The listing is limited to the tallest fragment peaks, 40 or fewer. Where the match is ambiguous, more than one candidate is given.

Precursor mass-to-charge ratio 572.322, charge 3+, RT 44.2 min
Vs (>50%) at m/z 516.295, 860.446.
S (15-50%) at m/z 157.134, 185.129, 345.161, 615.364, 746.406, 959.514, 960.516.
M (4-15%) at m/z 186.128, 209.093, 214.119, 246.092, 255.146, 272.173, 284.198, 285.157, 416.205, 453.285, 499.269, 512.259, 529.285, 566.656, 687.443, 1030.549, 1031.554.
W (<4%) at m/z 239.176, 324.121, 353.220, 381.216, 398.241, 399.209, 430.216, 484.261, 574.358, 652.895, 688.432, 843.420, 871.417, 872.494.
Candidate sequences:
1) QPDAGNIFK[+57.0215]ITGLGVK (35%)
Neutral mass: 1713.944 Da
Annotation: 615.364: y11-NH3++; 566.656: parent-NH3+++; 687.443: y7; 209.093: b2-NH3; 574.358: y6; 324.121: b3-NH3

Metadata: Organism of origin: Mus musculus. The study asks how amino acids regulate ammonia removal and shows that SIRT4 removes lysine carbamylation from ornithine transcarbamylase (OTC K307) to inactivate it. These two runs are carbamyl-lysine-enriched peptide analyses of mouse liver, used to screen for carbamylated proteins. The digesting enzyme was trypsin. Instrument and fragmentation method: Orbitrap Fusion Lumos, HCD.